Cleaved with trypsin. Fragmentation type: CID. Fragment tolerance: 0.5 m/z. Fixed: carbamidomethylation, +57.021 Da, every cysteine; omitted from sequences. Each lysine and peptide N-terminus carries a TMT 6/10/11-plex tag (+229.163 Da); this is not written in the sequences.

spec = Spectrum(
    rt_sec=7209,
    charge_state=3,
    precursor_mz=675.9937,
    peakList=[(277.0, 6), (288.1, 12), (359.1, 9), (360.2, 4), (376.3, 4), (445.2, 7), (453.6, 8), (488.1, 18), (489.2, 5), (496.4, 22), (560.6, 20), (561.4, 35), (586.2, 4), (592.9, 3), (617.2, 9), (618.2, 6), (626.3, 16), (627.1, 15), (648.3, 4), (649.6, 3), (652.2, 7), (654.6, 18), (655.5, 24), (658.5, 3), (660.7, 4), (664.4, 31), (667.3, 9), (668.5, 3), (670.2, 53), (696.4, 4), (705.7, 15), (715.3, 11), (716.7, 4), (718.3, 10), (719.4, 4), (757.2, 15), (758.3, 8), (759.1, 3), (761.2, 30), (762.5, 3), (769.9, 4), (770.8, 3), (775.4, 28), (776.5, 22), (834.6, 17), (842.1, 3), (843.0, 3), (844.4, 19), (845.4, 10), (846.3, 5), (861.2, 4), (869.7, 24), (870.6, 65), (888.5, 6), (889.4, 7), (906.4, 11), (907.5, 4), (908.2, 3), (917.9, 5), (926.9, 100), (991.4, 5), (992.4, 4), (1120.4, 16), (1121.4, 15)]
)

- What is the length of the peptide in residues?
  Residue count: 15.

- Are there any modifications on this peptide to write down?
  No reportable modification.

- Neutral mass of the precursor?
  Subtract 1.00728 from the m/z and multiply the result by 3: 2024.959 Da.

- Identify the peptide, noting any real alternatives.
    ENIEEFEMGTEEAIR, probability 0.99

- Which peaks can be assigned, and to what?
  b14++	926.9
parent-H2O+++	670.2
y7	775.4
b13++	869.7
b6++	496.4
b7++	560.6
b5	844.4
b9++	654.6
y4	488.1
y14++ or b12++	834.6
b8++	626.3
b7	1120.4
b10++	705.7
y2	288.1
b4	715.3
y8	906.4
y6	718.3
b5 13C	845.4
b1 or y3	359.1
y5	617.2
y8++	453.6
b6	991.4
y4 13C	489.2
b3	586.2
y8 13C	907.5
b11++	769.9
y6 13C	719.4
b6 13C	992.4